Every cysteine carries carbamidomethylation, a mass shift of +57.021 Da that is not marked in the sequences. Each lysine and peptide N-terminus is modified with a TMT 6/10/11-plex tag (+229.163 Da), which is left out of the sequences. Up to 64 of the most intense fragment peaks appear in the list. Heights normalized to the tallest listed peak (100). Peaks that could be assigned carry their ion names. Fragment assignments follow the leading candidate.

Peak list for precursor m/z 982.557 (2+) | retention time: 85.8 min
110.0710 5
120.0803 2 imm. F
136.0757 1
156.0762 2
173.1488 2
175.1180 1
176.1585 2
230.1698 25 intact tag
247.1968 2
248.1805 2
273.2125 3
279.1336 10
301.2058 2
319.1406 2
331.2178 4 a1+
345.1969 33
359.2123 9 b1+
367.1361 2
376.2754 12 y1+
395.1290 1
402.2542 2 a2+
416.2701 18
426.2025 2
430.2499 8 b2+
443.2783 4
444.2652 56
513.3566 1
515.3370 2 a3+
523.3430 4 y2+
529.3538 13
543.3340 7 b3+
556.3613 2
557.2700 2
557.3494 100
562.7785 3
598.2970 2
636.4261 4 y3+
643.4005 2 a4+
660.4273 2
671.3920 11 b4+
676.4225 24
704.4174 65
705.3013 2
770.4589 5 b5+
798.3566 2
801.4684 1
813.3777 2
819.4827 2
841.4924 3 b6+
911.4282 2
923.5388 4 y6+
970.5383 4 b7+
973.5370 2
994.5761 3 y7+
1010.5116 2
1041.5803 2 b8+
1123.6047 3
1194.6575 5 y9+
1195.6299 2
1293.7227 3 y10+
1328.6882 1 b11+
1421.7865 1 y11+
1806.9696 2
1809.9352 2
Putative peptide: EALQVAEAGTELFK (confidence 99%)
Mods: only the fixed ones; Elemental formula: C83[13C]8H148N18[15N]2O27; Theoretical neutral mass: 1963.1032 Da; Intensity explained: 24%; Bond coverage: 11 of 13; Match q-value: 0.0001; Protein: U3 small nucleolar RNA-associated protein 6 homolog (Utp6, Q8VCY6); Taxon: Mus musculus; Measured neutral mass: 1963.099 Da; Residues the ladder does not order: G9-E11

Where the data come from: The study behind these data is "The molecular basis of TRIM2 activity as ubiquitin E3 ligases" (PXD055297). The study's record names Homo sapiens and Mus musculus. The sample: method: TMT isobaric labelling, high pH reversed-phase fractionation, nanoLC-MS/MS DDA; fraction: fraction 11. Digestion enzyme: trypsin. Fragmentation = HCD.